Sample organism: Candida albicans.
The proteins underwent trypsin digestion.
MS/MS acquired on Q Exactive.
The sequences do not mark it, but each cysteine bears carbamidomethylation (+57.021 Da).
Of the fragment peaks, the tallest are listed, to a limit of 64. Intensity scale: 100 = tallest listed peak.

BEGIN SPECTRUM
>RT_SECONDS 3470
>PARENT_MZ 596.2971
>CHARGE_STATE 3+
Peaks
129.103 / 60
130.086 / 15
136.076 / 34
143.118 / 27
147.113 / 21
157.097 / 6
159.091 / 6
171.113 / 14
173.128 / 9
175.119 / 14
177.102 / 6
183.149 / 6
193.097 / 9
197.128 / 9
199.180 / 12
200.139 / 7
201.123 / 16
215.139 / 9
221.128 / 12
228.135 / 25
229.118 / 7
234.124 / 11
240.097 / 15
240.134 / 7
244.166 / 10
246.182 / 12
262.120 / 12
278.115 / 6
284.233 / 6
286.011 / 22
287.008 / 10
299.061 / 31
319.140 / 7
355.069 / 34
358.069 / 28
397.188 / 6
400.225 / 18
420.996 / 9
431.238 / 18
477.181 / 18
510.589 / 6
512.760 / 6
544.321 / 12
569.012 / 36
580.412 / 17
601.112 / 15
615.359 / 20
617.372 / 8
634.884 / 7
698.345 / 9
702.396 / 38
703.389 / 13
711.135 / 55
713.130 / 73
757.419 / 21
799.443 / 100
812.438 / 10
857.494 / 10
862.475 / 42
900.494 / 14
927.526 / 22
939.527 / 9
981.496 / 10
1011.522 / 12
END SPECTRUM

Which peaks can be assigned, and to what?
y1	175.119
y3	431.238
y4	544.321
y5	615.359
y6	702.396
y7	799.443
y7^2	400.225
y8	900.494
b2	171.113
y9-18	1011.522
a2	143.118
internal GYG	278.115
immonium Y	136.076

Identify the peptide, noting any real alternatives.
GIFGYGYETPSAIQQR - high, 99%

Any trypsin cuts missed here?
No missed sites.

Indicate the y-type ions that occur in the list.
y1, y3, y4, y5, y6, y7 and y8.

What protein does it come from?
ATP-dependent RNA helicase eIF4A (TIF1, P87206), residues 37 to 52.